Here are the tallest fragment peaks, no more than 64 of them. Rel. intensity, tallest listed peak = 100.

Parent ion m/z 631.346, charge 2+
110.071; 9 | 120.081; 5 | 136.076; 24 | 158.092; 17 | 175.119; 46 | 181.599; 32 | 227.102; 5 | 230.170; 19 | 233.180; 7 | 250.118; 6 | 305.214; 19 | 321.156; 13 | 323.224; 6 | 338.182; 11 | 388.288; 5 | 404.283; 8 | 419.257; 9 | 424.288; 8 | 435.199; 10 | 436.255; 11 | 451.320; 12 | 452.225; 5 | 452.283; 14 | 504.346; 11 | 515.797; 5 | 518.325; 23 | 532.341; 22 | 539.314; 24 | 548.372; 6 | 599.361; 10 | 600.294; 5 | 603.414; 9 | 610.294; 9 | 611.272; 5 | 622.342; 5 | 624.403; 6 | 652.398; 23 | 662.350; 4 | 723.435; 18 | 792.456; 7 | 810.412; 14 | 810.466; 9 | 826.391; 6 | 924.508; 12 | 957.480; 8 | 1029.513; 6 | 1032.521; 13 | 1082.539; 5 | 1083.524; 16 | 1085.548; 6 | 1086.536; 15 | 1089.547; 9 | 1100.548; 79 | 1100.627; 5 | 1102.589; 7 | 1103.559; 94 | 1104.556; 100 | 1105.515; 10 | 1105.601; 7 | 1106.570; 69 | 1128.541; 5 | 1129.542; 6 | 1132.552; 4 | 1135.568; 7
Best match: (tmtpro)-FSIASNYR
Estimated probability: 99%
Modifications: a TMTpro tag on the N-terminus | Formula: C51[13C]7H89N13[15N]2O16 | Calculated monoisotopic mass: 1260.6787 Da | Bonds covered: 7 of 7 | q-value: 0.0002 | Protein match: Serine protease inhibitor A3K (Serpina3k, P07759) | Residues: 315-322 | Species: Mus musculus | Precursor neutral mass: 1260.677 Da
Explained peaks:
120.08 → imm(F)
136.08 → imm(Y)
158.09 → y1-NH3
175.12 → y1
305.21 → tag ion
321.16 → y2-NH3
338.18 → y2
424.29 → a1
435.20 → y3-NH3
452.23 → y3
452.28 → b1
539.31 → b2
610.29 → y5
622.34 → precursor-H2O²⁺
624.40 → a3
652.40 → b3
723.44 → b4
792.46 → b5-H2O
810.41 → y7
810.47 → b5
924.51 → b6

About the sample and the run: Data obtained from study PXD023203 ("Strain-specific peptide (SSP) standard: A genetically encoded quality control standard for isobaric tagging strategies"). The sample was prepared from Mus musculus. Mouse liver proteins digested with trypsin, peptides labelled with TMTpro 16-plex, pooled 1:1 across channels, C18 SPE; Orbitrap Eclipse LC-MS with hrMS2, SPS-MS3 or RTS-MS3 acquisition, with or without FAIMS. Recorded for this sample: material: liver; mixed channels: liver from 8 mouse strains (129S1/SvImJ, A/J, C57BL/6J, CAST/EiJ, NOD/ShiLtJ, NZO/HlLtJ, PWK/PhJ, WSB/EiJ). The digesting enzyme was trypsin. Instrument: Orbitrap Eclipse (fragmentation by HCD).